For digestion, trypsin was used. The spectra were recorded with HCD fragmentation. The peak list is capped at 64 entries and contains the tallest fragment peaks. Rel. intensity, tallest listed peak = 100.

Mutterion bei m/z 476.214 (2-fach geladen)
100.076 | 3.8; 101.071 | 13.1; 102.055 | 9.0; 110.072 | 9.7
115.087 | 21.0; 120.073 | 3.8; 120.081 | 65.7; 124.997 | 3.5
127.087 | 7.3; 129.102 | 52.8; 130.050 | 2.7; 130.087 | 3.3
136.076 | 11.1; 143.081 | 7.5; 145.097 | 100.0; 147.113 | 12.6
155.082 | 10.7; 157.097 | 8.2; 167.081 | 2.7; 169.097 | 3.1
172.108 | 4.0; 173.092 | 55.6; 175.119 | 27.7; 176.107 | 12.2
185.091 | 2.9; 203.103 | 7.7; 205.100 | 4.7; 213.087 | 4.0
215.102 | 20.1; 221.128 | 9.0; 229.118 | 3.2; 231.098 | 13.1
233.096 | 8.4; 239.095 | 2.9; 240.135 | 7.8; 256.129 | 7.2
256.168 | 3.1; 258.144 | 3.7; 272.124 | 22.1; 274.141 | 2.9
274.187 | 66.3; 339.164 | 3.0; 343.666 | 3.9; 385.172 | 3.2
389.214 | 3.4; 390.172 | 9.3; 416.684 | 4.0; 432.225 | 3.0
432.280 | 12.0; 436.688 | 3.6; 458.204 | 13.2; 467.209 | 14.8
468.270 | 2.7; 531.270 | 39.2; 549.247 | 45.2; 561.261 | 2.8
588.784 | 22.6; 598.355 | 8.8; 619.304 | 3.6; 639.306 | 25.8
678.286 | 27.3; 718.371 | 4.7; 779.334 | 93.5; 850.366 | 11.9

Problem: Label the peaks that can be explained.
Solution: 175.119 (y1 +R) | 274.187 (y2 +V) | 389.214 (y3 +D) | 549.247 (y4 +C[+57.0215]) | 678.286 (y5 +E) | 779.334 (y6 +T) | 390.172 (y6(2+)) | 850.366 (y7 +A) | 173.092 (b2 +TA) | 274.141 (b3 +T) | 416.684 (y7-18(2+)) | 155.082 (b2-18) | 256.129 (b3-18) | 385.172 (b4-18) | 145.097 (a2) | 467.209 (prec-18(2+)) | 203.103 (internal-TE-28) | 213.087 (internal-TE-18) | 215.102 (internal-DV) | 231.098 (internal-TE) | 102.055 (E immonium)

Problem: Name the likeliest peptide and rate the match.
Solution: TATEC[+57.0215]DVR (0.99)

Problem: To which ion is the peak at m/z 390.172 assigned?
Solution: m/z 390.172, ion y6(2+), the last 6 residues (TECDVR), charge 2+.